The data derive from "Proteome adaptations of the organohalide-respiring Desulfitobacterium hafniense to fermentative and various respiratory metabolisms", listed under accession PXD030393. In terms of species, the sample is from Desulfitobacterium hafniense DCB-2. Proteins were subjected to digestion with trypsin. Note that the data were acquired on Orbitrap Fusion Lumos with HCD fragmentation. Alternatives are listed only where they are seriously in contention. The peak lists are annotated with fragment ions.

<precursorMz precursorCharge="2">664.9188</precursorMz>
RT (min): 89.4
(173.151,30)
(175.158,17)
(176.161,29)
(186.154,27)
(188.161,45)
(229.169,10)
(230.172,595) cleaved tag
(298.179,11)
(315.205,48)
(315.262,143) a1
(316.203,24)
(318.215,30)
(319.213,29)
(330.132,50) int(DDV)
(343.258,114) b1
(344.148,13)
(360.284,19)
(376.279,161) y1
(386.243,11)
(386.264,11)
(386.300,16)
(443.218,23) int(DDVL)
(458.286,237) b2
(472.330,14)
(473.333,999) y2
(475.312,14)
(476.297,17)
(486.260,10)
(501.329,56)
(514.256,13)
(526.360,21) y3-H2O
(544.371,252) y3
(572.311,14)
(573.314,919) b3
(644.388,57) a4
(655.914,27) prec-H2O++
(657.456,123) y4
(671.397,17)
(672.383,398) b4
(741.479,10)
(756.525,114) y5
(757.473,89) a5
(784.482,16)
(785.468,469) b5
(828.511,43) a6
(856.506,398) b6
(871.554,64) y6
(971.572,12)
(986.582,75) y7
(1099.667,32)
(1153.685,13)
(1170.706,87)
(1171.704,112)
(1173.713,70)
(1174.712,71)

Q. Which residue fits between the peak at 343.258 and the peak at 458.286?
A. Subtraction gives 115.028, which matches the residue mass of aspartate (D) (115.027).

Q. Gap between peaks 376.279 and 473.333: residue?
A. Observed 97.054, residue mass 97.053, matched to proline (P).

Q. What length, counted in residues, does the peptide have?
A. A total of 8 residues.

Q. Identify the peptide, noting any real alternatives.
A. (+229.16)-IDDVLAPK(+229.16)
Confidence: 99%

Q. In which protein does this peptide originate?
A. Ribonuclease Y (rny, Q24W62), residues 483 to 490.

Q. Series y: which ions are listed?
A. y1, y2, y3, y4, y5, y6 and y7.